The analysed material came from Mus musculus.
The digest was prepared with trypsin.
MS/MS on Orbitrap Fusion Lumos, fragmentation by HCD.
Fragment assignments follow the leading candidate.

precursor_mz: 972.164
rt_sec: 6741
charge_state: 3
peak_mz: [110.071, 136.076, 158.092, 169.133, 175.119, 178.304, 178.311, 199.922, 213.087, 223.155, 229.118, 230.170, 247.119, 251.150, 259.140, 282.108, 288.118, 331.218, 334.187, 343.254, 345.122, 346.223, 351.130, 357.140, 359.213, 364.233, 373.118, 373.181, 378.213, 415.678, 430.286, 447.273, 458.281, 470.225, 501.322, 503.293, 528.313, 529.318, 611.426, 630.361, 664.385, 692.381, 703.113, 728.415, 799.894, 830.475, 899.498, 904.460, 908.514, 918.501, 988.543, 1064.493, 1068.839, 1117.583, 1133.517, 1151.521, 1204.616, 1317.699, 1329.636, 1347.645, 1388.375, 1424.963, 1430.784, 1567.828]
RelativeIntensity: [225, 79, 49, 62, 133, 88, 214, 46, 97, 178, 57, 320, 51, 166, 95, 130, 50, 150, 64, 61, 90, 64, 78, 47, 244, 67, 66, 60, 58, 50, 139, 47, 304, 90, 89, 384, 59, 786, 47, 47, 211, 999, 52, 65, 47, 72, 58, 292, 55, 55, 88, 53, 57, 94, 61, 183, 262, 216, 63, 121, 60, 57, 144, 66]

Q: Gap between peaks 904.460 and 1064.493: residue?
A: The spacing comes out at 160.033. That corresponds to cysteine (C) with carbamidomethylation, residue mass 160.031.

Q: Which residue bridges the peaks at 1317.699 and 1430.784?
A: Observed difference: 113.085. Matching residue: leucine or isoleucine (L/I). Residue mass: 113.084.

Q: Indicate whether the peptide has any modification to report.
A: Yes, record a TMT 6/10/11-plex tag on the N-terminus and carbamidomethylation on C7.

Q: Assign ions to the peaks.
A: 175.119 (y1) | 503.293 (y4) | 830.475 (y7) | 988.543 (y9) | 1117.583 (y10) | 1204.616 (y11) | 1317.699 (y12) | 1430.784 (y13) | 359.213 (b1) | 458.281 (b2) | 529.318 (b3) | 692.381 (b4) | 904.460 (b6) | 1064.493 (b7) | 1151.521 (b8) | 1347.645 (b10) | 158.092 (y1-NH3) | 259.140 (y2-NH3) | 373.181 (y3-NH3) | 899.498 (y8-H2O) | 1133.517 (b8-H2O) | 1329.636 (b10-H2O) | 331.218 (a1) | 430.286 (a2) | 501.322 (a3) | 664.385 (a4) | 213.087 (int(PD)) | 223.155 (int(HL-CO)) | 229.118 (int(DL)) | 251.150 (int(HL)) | 288.118 (int(SEA)) | 334.187 (int(PVH)) | 345.122 (int(C[Carbamidomethyl]SP)) | 364.233 (int(HLI)) | 373.118 (int(PDC[Carbamidomethyl])) | 447.273 (int(PVHL)) | 110.071 (imm(H)) | 136.076 (imm(Y)) | 230.170 (tag ion)

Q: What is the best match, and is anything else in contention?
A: [TMT6plex]-EVAYPDC[Carbamidomethyl]SPVHLISEASLVDLNTR
How sure: near certain, 99%
Other contenders: nothing close

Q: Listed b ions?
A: b1, b2, b3, b4, b6, b7, b8 and b10.